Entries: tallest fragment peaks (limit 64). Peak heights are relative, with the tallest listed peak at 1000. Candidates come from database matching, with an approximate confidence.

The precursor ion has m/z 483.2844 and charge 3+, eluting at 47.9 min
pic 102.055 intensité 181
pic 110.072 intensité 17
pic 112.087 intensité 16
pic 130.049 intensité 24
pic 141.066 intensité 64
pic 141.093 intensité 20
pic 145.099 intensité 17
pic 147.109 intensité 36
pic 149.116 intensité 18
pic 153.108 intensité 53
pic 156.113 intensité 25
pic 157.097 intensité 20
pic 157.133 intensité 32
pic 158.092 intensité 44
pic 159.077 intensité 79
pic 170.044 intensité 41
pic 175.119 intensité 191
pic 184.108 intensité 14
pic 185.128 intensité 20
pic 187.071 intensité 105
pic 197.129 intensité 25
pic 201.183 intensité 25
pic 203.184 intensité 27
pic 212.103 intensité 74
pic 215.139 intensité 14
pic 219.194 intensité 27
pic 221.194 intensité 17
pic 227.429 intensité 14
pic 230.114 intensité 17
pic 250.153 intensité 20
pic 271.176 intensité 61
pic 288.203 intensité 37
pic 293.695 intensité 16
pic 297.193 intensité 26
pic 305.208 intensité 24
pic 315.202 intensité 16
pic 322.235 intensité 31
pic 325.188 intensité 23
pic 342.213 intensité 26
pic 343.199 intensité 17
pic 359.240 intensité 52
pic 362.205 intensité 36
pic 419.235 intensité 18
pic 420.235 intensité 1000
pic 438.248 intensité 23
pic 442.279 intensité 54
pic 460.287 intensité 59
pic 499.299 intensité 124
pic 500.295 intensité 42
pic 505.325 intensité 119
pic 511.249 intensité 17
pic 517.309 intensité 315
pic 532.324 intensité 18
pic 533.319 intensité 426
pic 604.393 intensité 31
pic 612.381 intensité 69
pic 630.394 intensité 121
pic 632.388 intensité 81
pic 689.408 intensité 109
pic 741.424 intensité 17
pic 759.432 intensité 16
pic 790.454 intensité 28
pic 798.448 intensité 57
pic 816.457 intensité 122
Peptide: (itraq8)-DLVGELGTAIR (confident)
Mods: an iTRAQ 8-plex tag on the N-terminus
Theoretical neutral mass: 1446.8349 Da
Precursor error: -2.4 ppm
Cleavages seen: 10 of 10
Interpreted peaks: 420.235 (b1+) | 533.319 (b2+) | 517.309 (y5+) | 175.119 (y1+) | 102.055 (imm. E) | 499.299 (y5-H2O+) | 816.457 (y8+) | 630.394 (y6+) | 505.325 (a2+) | 689.408 (b4+) | 187.071 (internal GE) | 632.388 (b3+) | 159.077 (internal GT) | 212.103 (internal GTA-H2O) | 612.381 (y6-H2O+) | 141.066 (internal GT-H2O) | 271.176 (y2-NH3+) | 460.287 (y4+) | 798.448 (y8-H2O+) | 442.279 (y4-H2O+) | 359.240 (y3+) | 158.092 (y1-NH3+) | 288.203 (y2+) | 157.133 (internal AI-CO) | 604.393 (a3+) | 342.213 (y3-NH3+) | 185.128 (internal AI) | 250.153 (y5-H2O++) | 157.097 (internal VG) | 741.424 (y7-H2O+) | 230.114 (internal GTA) | 343.199 (internal LGTA) | 759.432 (y7+) | 112.087 (imm. R-NH3)

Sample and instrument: The biological source of the sample is Capra hircus. The sample was digested using trypsin. Mass spectrometer: Q Exactive HF.